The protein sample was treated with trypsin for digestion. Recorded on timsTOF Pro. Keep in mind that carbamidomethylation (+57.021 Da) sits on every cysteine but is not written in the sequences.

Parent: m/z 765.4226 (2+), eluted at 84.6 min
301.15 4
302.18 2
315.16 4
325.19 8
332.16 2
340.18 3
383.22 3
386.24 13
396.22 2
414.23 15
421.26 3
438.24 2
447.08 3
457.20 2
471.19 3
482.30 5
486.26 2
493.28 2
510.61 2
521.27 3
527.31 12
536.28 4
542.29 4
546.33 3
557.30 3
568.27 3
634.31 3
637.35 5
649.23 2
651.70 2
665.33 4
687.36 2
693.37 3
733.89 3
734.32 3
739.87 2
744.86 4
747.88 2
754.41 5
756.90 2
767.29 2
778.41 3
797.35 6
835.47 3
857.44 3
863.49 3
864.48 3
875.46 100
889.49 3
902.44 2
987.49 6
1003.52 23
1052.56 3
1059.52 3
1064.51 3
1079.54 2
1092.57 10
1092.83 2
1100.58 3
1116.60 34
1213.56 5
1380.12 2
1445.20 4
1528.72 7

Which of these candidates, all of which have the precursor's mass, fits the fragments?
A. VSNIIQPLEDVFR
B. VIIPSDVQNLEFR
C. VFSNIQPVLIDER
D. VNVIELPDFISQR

Choice A, VSNIIQPLEDVFR.

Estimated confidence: firm, 99%
Assigned peaks: y7 = 875.46; y9 = 1116.60; y8 = 1003.52; b4 = 414.23; a4 = 386.24; b5 = 527.31; b10-NH3 = 1092.57; y5 = 665.33; y4 = 536.28; internal SNI = 315.16; b3 = 301.15; y6 = 778.41; y3 = 421.26; internal PLE = 340.18; y7-H2O = 857.44; y7++ = 438.24; b4-H2O = 396.22; p-NH3++ = 756.90